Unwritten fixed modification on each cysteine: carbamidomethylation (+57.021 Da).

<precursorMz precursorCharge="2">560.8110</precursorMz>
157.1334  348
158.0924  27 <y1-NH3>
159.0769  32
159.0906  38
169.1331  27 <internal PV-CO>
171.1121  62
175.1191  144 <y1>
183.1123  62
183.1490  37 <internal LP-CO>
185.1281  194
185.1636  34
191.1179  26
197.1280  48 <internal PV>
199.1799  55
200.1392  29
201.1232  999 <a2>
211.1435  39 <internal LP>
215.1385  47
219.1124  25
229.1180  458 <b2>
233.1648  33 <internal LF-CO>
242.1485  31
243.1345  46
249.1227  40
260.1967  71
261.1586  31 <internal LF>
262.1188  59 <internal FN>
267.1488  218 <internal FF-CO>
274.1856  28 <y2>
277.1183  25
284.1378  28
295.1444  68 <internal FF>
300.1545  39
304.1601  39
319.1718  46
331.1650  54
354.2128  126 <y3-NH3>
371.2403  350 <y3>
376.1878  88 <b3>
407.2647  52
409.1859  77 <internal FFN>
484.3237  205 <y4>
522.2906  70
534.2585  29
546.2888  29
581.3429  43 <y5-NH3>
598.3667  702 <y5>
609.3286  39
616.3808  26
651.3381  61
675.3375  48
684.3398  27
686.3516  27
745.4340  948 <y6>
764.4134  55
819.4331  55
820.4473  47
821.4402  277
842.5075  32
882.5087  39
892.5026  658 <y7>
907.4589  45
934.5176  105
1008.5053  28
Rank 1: DLFFNLPVR
How sure: 99%
Modified residues: none
Chemical formula: C54H81N13O13
Error: -0.2 ppm
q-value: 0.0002
Taxon: Aquifex aeolicus
Precursor neutral mass: 1119.607 Da
Probable second peptide in the scan: ALIGIEDFLK (2+), giving b2 185.1281, y2 260.1967, y3 407.2647, y4 522.2906, y5 651.3381, y6 764.4134, y7 821.4402, y8 934.5176

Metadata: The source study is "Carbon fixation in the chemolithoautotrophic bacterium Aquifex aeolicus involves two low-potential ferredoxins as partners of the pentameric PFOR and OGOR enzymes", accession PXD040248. Sampled organism(s): Aquifex aeolicus. The sample: strain: VF5; material: cells; medium: SME mineral medium with thiosulfate under H2/CO2; time: late exponential phase; extract: total protein extract (5% SDS), S-Trap digestion. Digestion: trypsin. The instrument in this experiment was Q Exactive; ions were fragmented by HCD.